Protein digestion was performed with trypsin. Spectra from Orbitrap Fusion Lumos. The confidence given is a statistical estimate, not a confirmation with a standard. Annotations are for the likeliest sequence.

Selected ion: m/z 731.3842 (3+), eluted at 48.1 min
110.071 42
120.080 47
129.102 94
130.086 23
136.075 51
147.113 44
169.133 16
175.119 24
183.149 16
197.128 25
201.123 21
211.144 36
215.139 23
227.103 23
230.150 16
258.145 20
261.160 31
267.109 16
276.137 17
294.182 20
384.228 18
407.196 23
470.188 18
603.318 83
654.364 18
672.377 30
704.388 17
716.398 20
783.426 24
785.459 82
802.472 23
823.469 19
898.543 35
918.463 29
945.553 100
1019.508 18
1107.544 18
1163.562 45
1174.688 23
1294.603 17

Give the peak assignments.
y1 +K = 147.113 | y3 +ME = 407.196 | y5 +PV = 603.318 | y6 +L = 716.398 | y8 +SD = 918.463 | y9 +T = 1019.508 | y11 +GS = 1163.562 | y12 +M = 1294.603 | b2 +M(ox)K = 276.137 | b6 = 672.377 | b7 +I = 785.459 | b8 +I = 898.543 | y1-18 = 129.102 | y1-17 = 130.086 | y2-18 = 258.145 | b6-18 = 654.364 | b7-18^2+ = 384.228 | internal PV-28 = 169.133 | internal PL-28 = 183.149 | internal PV = 197.128 | internal SI = 201.123 | internal PL = 211.144

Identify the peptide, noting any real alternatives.
M(ox)KPLVSIIMGSTSDLPVMEK
Probability: 99%

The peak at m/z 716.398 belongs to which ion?
The peak at m/z 716.398 is assigned to y6, which represents the last 6 residues (LPVMEK), charge 1+.